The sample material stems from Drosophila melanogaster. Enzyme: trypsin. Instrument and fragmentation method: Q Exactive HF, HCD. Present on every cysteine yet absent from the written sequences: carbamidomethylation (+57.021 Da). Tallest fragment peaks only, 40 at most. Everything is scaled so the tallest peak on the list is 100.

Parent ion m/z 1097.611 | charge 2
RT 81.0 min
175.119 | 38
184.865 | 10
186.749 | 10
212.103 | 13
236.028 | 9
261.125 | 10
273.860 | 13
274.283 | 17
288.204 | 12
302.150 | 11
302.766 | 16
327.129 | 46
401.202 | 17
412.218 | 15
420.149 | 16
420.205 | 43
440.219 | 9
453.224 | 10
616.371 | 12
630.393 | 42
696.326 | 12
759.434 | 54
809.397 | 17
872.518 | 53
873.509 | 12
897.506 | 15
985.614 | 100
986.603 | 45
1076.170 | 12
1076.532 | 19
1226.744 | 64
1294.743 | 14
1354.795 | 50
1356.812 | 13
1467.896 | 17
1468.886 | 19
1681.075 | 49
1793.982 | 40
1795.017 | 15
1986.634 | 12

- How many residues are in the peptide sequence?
  Length: 19 residues.

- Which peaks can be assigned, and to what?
  175.119 -> y1 +R | 288.204 -> y2 +L | 630.393 -> y5 +TQL | 759.434 -> y6 +E | 872.518 -> y7 +L | 985.614 -> y8 +L | 1226.744 -> y10 +QI | 1354.795 -> y11 +Q | 1467.896 -> y12 +L | 1793.982 -> y15 +PND | 897.506 -> y15²⁺ | 401.202 -> b4 | 212.103 -> int. PN | 327.129 -> int. DPN | 696.326 -> int. PNDLQQ

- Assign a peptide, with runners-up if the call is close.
    LTADPNDLQQILLETQLLR, 0.99

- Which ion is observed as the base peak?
  mz=985.614; ion=y8; description=the last 8 residues (LLETQLLR), charge 1+

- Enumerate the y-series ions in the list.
  y1, y2, y5, y6, y7, y8, y10, y11, y12 and y15.